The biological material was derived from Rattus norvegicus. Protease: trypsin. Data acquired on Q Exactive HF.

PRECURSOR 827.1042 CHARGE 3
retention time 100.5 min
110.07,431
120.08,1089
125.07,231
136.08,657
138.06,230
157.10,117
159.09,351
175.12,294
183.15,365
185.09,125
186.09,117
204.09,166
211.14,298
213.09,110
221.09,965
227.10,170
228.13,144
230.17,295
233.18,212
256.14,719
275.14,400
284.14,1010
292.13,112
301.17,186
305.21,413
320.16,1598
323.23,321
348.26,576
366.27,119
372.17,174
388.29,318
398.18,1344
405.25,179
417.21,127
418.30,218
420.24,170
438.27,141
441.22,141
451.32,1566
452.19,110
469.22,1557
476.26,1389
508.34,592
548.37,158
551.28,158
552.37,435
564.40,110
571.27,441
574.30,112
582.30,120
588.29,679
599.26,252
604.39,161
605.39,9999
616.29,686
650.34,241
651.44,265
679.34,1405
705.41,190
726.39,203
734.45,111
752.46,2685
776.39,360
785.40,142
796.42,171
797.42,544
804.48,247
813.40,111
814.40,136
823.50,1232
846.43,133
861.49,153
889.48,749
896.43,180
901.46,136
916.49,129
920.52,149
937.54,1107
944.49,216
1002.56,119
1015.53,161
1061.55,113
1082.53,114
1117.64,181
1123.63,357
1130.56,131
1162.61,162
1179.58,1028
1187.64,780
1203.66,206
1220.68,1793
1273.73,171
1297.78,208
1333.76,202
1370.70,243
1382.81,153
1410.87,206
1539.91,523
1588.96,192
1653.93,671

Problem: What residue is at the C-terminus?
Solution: Arginine, written R.

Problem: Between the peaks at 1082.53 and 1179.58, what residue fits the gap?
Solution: The separation is 97.05, consistent with proline (P) at residue mass 97.05.

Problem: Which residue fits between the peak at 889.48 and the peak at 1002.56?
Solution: Gap of 113.08 observed, consistent with residue mass 113.08 for leucine or isoleucine (L/I).

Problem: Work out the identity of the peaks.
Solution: 175.12 is y_1, 476.26 is y_4, 896.43 is y_8, 1082.53 is y_10, 1179.58 is y_11, 420.24 is b_1, 551.28 is b_2, 679.34 is b_3, 776.39 is b_4, 889.48 is b_5, 1002.56 is b_6, 1187.64 is b_8, 861.49 is a_5, 120.08 is immonium F, 305.21 is tag ion

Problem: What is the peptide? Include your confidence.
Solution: [+304.2071]-DMQPLLNALPSVGTFDPGFR (firm)

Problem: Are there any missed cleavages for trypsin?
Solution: No, none.